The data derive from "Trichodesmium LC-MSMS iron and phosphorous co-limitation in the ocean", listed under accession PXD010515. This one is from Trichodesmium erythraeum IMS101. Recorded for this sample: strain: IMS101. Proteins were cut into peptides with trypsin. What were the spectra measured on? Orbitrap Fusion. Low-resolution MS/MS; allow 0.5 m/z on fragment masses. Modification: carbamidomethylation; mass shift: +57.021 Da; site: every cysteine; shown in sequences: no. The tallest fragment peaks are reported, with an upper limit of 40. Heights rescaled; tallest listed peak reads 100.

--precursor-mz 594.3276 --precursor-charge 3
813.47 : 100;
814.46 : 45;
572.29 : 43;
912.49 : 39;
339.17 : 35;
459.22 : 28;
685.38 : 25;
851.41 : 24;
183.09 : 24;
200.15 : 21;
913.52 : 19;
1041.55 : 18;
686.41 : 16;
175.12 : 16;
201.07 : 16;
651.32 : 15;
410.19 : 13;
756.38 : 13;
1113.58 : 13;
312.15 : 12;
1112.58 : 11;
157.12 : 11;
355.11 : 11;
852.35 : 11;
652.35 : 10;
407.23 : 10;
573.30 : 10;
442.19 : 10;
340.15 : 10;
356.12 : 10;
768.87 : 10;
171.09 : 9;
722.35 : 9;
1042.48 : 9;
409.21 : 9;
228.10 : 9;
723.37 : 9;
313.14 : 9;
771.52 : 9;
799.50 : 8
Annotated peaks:
- y7, 813.47
- y7 iso1, 814.46
- y4, 572.29
- y8, 912.49
- b3-NH3, 339.17
- y3, 459.22
- y5, 685.38
- b8-H2O, 851.41
- a2, 200.15
- y8 iso1, 913.52
- y9, 1041.55
- y1, 175.12
- b6-H2O, 651.32
- b4-NH3, 410.19
- y6, 756.38
- y2, 312.15
- y10, 1112.58
- y1-H2O, 157.12
- b8-H2O iso1, 852.35
- y7++, 407.23
- y4 iso1, 573.30
- y3-NH3, 442.19
- b7-H2O, 722.35
- y9 iso1, 1042.48
- b4-H2O, 409.21
- b2, 228.10
Top candidate: QVQALEAEVGAILFHR
Reliability: 99%
Runners-up: nothing close
Modified residues: none
Chemical formula: C80H129N23O23
Mass error: -1.2 ppm
Protein match: Transcriptional regulator, LysR family (Tery_4333, Q10WP9)
Species: Trichodesmium erythraeum
Neutral mass: 1779.961 Da